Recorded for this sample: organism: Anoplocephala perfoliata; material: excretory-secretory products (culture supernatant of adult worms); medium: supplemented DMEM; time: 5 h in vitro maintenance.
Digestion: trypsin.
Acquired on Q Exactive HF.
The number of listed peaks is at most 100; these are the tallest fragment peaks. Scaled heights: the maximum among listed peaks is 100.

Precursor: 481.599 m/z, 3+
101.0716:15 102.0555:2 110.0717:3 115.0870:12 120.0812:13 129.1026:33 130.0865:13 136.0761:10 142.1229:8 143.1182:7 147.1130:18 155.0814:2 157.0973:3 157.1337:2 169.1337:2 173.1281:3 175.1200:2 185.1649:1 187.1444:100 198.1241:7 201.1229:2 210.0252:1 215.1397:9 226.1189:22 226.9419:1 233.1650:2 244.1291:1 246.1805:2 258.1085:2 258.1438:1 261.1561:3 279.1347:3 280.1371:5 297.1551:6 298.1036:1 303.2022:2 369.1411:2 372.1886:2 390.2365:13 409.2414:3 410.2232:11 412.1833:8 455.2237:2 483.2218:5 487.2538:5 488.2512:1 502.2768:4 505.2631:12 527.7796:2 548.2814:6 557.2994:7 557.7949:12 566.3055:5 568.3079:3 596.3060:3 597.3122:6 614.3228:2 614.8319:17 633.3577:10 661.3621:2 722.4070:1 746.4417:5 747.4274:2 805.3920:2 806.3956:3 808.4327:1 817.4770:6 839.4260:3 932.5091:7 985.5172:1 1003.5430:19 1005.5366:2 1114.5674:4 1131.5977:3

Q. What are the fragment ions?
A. immonium Q at 101.0716, y1-H2O at 129.1026, y1-NH3 at 130.0865, y1 at 147.1130, GV internal at 157.0973, a2 at 187.1444, PQ-CO internal at 198.1241, b2 at 215.1397, PQ internal at 226.1189, y5-H2O²⁺ at 244.1291, y2 at 246.1805, ADA internal at 258.1085, PQA internal at 297.1551, y3 at 303.2022, y4 at 390.2365, y8²⁺ at 409.2414, y12³⁺ at 410.2232, PQAD internal at 412.1833, PQADA internal at 483.2218, y5-H2O at 487.2538, y10²⁺ at 502.2768, y5 at 505.2631, y11-H2O²⁺ at 557.2994, y11-NH3²⁺ at 557.7949, y11²⁺ at 566.3055, PQADAL internal at 596.3060, y12²⁺ at 614.8319, y6 at 633.3577, y7 at 746.4417, y8 at 817.4770, y9 at 932.5091, y10 at 1003.5430, y11-NH3 at 1114.5674, y11 at 1131.5977

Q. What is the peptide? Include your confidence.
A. TIPQADALKDSGVK (99%)